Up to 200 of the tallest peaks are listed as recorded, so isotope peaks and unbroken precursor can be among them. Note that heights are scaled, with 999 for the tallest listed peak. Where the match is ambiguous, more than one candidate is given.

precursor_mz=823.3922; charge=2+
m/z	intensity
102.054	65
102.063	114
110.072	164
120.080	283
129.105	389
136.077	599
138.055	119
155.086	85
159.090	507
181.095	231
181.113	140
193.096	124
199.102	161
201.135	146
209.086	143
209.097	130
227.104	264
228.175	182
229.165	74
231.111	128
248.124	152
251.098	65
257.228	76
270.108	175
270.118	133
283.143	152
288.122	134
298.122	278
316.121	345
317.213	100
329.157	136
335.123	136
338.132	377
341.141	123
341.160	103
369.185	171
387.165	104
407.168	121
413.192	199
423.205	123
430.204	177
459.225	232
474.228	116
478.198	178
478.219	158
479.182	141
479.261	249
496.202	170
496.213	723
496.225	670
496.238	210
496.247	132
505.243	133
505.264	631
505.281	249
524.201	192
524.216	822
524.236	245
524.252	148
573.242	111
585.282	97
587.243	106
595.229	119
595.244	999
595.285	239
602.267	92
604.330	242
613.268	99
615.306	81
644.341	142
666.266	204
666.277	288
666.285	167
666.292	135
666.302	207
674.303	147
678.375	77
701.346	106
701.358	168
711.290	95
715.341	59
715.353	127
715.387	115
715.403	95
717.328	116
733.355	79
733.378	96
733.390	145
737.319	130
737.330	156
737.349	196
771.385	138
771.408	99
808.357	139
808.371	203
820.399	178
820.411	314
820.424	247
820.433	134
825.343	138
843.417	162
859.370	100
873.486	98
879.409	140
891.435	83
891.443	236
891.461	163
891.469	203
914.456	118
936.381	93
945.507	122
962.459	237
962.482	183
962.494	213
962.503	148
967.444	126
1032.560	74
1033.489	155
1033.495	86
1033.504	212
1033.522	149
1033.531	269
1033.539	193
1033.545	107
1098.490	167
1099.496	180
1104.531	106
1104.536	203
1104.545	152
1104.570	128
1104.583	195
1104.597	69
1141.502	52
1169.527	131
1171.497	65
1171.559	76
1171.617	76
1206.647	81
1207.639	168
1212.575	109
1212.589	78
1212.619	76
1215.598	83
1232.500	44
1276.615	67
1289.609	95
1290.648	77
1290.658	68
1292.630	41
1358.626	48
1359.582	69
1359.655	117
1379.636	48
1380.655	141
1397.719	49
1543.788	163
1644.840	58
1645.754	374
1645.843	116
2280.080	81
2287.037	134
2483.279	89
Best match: EPEWAAAASEVKEQT
ID confidence: 99%
Calculated monoisotopic mass: 1644.7631 Da | Matched intensity: 24% | From protein: Protein disulfide-isomerase A6 (PDIA6, Q15084) | Residues: 197-211 | Taxon: Homo sapiens
Explained peaks:
mz,ion
102.054,a1+
159.090,immonium W
227.104,b2+
248.124,y2+
270.108,internal-ASE-H2O
288.122,internal-ASE
338.132,b3-H2O+
387.165,internal-EWA
505.264,y4+
524.216,b4-H2O+
595.244,b5-H2O+
604.330,y5+
613.268,b5+
666.285,b6-H2O+
701.346,y13-H2O++
715.353,y6-H2O+
733.378,y6+
737.330,b7-H2O+
808.357,b8-H2O+
820.399,y7+
891.443,y8+
962.482,y9+
1033.522,y10+
1104.545,y11+
1141.502,b11+
1290.648,y12+
1380.655,b13-H2O+

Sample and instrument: Organism: Homo sapiens. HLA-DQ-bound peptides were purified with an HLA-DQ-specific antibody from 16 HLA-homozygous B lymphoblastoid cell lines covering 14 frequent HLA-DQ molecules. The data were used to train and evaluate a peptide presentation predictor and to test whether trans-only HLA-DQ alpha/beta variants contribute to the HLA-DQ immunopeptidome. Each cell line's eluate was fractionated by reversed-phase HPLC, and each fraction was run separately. Recorded for this sample: run type: fraction series; strain: IHW09090; material: HLA-homozygous B lymphoblastoid cells; medium: RPMI with 15% fetal bovine serum and sodium pyruvate; extract: HLA-DQ-bound peptides (SPVL3 antibody affinity eluate); fraction: RP-HPLC fraction 22. Digestion enzyme: none used. Spectra from TripleTOF 5600.